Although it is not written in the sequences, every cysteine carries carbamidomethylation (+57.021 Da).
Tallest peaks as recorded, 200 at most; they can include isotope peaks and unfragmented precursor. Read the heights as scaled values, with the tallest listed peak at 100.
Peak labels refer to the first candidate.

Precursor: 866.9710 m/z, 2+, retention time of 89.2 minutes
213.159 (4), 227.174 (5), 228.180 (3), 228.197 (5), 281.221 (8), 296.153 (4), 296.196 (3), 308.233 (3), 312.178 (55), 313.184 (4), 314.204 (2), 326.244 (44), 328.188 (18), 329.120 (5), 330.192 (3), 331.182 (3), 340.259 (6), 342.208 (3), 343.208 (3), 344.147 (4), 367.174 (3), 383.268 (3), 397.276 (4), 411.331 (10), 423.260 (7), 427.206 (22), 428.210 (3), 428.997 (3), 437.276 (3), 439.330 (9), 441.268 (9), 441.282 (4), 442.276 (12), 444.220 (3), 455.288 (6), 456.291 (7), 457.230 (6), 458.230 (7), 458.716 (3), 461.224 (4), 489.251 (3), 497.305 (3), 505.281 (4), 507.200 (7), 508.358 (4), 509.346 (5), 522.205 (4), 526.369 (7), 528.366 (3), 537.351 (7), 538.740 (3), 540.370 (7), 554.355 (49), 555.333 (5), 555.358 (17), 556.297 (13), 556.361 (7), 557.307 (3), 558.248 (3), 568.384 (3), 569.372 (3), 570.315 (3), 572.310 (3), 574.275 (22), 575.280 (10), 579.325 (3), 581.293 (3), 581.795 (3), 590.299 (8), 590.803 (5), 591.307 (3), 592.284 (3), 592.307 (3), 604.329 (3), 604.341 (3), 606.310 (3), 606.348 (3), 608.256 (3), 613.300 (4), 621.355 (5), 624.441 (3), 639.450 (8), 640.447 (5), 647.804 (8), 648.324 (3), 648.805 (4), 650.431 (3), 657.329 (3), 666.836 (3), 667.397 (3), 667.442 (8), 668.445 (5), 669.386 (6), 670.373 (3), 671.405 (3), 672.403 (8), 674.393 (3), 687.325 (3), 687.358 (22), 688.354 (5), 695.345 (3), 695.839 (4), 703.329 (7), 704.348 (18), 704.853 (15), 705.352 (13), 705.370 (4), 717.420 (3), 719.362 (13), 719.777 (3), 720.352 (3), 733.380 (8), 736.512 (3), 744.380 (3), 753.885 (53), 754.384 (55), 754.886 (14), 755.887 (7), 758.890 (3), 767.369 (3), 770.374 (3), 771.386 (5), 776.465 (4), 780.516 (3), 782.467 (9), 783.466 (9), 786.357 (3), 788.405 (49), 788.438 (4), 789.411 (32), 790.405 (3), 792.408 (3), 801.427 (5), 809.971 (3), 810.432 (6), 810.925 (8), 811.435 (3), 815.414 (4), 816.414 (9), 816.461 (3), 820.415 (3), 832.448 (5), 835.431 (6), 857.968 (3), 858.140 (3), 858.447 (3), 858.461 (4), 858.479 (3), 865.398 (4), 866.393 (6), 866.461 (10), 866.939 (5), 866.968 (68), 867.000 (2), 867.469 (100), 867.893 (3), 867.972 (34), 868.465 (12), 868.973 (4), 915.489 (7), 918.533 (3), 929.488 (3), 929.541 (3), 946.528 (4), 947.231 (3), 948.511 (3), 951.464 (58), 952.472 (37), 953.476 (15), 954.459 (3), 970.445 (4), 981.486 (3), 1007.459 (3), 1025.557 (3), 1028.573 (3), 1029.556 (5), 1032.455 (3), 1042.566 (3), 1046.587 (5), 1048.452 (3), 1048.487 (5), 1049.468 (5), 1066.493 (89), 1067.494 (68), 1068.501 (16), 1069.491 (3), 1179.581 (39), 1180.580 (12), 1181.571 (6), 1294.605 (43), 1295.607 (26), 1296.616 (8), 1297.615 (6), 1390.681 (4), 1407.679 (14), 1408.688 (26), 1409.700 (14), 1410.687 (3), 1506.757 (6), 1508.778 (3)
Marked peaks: 312.178 y2 +HR; 427.206 y3 +D; 574.275 y4 +F; 687.358 y5 +L; 788.405 y6 +T; 951.464 y7 +Y; 1066.493 y8 +D; 1179.581 y9 +I; 590.299 y9++; 1294.605 y10 +D; 647.804 y10++; 1407.679 y11 +L; 704.348 y11++; 1506.757 y12 +V; 753.885 y12++; 810.432 y13++ +L; 227.174 b2 +LL; 326.244 b3 +V; 439.330 b4 +L; 554.355 b5 +D; 667.442 b6 +I; 782.467 b7 +D; 1046.587 b9 +YT; 771.386 y6-NH3; 1048.487 y8-H2O; 1049.468 y8-NH3; 581.293 y9-H2O++; 1390.681 y11-NH3; 695.345 y11-H2O++; 695.839 y11-NH3++; 801.427 y13-H2O++; 308.233 b3-H2O; 1028.573 b9-H2O; 411.331 a4; 857.968 precursor-H2O++; 858.447 precursor-NH3++; 866.968 precursor++; 213.159 internal-LV; 328.188 internal-VLD; 344.147 internal-DID; 441.268 internal-LVLD; 457.230 internal-LDID; 313.184 y2 iso1; 428.210 y3 iso1; 555.358 b5 iso1; 556.361 b5 iso2; 575.280 y4 iso1; 581.795 y9-H2O++ iso1; 590.803 y9++ iso1; 591.307 y9++ iso2; 668.445 b6 iso1; 704.853 y11++ iso1; 705.352 y11++ iso2; 754.384 y12++ iso1; 754.886 y12++ iso2; 783.466 b7 iso1; 789.411 y6 iso1; 867.469 precursor++ iso1; 867.972 precursor++ iso2; 952.472 y7 iso1; 953.476 y7 iso2; 1067.494 y8 iso1; 1068.501 y8 iso2; 1180.580 y9 iso1; 1295.607 y10 iso1; 1296.616 y10 iso2; 1297.615 y10 iso3
Proposed peptide: LLVLDIDYTLFDHR (0.99)
PTMs: none; Chemical formula: C81H125N19O23; Monoisotopic mass: 1731.9196 Da; Matched intensity: 69%; Bond coverage: 12 of 13; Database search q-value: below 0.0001; Measured neutral mass: 1731.927 Da; Order taken from the database: H13-R14

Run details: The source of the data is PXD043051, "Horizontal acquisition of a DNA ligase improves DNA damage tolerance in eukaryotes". The sample was taken from Adineta vaga. Bdelloid rotifer Adineta vaga was exposed to X-ray radiation and its soluble proteome was compared with non-irradiated animals at several times after irradiation. The aim was to find proteins induced by ionizing radiation, such as a horizontally acquired DNA ligase. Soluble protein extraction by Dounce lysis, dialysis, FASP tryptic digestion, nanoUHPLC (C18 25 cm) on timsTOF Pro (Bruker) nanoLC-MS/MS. The peptides result from digestion with trypsin. Spectra were acquired on timsTOF Pro.